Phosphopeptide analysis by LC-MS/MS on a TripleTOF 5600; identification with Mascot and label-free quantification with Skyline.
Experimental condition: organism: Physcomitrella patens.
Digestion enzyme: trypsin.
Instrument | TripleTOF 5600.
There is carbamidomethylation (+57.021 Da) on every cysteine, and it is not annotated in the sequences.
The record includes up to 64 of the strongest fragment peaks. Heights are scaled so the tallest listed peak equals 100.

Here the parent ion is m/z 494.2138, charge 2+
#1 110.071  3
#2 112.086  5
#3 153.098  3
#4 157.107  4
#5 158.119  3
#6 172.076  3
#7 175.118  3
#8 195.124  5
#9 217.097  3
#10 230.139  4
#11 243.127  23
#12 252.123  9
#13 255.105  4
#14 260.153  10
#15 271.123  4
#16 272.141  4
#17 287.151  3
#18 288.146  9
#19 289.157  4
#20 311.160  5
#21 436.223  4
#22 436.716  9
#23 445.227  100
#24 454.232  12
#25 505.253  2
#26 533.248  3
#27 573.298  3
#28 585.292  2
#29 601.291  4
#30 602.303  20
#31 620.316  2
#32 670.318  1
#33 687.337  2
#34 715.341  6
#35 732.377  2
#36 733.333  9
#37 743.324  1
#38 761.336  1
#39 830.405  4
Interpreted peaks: y1 +R at 175.118, y2 +N at 289.157, y3 +F at 436.223, b2 +RM at 288.146, y1-H2O at 157.107, y2-NH3 at 272.141, y4-H3PO4 at 505.253, y5-H3PO4 at 602.303, y6-H3PO4 at 733.333, b2-NH3 at 271.123, b4-H3PO4 at 454.232, b5-H3PO4 at 601.291, b6-H3PO4 at 715.341, a2 at 260.153, p-H3PO4 2+ at 445.227, imm R-NH3 at 112.086
Peptide: RMPS(+79.97)FNR
ID confidence: secure, 99%
Theoretical neutral mass: 986.4157 Da
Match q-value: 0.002
Order taken from the database: R1-M2, P3-S4